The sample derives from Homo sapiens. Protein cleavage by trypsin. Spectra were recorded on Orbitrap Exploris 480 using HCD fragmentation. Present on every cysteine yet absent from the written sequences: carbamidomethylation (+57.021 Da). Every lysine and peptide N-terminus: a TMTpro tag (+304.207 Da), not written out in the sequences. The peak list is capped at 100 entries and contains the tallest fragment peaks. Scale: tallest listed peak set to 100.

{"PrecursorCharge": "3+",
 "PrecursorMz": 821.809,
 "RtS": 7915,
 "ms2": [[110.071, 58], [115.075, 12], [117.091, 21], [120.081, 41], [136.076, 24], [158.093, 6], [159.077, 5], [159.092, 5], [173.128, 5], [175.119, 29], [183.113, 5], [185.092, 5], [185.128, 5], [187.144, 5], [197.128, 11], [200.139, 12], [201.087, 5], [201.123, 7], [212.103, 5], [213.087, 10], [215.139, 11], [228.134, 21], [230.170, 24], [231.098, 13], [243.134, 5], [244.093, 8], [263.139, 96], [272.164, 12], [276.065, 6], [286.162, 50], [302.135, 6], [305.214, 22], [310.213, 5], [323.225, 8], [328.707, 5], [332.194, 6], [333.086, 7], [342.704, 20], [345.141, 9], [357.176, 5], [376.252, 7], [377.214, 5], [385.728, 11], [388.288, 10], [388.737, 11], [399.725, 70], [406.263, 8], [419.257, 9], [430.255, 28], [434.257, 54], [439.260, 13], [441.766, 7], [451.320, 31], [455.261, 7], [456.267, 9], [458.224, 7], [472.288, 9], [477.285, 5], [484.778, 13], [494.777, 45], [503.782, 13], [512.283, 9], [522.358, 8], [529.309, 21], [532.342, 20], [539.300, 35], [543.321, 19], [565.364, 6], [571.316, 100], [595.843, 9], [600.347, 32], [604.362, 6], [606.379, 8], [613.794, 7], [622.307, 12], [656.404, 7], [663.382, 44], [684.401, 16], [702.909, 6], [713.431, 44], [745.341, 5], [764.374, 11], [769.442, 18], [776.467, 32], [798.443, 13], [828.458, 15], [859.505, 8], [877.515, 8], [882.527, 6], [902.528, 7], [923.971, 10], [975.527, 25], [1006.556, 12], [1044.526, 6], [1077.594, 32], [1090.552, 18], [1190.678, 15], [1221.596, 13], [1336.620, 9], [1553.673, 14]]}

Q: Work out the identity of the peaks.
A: 263.139: y2+, 419.257: b1+, 532.342: b2+, 663.382: b3+, 776.467: b4+, 877.515: b5+, 1006.556: b6+, 1077.594: b7+, 1190.678: b8+, 828.458: y7-NH3+, 859.505: b5-H2O+, 120.081: immonium F, 305.214: cleaved tag

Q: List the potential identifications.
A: {"NLMITEALLTLTENIIIPF": 0.99}